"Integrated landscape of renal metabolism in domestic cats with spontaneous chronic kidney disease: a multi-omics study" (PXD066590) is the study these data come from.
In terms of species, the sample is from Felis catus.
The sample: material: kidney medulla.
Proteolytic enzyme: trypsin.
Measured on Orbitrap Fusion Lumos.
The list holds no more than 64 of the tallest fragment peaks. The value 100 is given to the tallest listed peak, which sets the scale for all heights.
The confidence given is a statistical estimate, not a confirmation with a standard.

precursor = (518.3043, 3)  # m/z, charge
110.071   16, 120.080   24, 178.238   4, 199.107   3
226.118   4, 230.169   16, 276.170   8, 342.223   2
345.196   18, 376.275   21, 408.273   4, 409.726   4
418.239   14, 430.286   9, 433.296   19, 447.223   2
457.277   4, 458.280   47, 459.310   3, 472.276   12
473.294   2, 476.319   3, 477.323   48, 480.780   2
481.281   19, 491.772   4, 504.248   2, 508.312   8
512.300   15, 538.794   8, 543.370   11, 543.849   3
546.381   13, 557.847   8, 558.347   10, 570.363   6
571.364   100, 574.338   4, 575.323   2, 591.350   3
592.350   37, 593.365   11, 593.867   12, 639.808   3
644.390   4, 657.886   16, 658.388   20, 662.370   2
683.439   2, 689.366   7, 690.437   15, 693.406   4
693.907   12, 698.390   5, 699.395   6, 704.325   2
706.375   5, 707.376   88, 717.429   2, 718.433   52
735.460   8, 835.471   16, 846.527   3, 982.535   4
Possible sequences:
1. DLLFK[TMT6plex]DDTK[TMT6plex] (0.95)
Modifications: a TMT 6/10/11-plex tag on K5 and a TMT 6/10/11-plex tag on K9; Chemical formula: C65[13C]8H119N13[15N]2O21; Calculated mass: 1551.8914 Da; Share of listed intensity explained: 37%; Bond coverage: 4 of 8; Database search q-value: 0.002; Source protein: Serotransferrin (TF, A0ABI7XZV6); Protein positions: 657-665; Species: Felis catus; Precursor neutral mass: 1551.891 Da
Peak annotations: 707.376 (y4), 477.323 (y2), 592.350 (y3), 120.080 (imm. F), 376.275 (y1), 481.281 (b6²⁺), 230.169 (tag ion), 512.300 (parent-H2O³⁺), 472.276 (b6-H2O²⁺), 538.794 (b7²⁺), 689.366 (y4-H2O), 574.338 (y3-H2O), 846.527 (b5), 459.310 (y2-H2O), 575.323 (y3-NH3)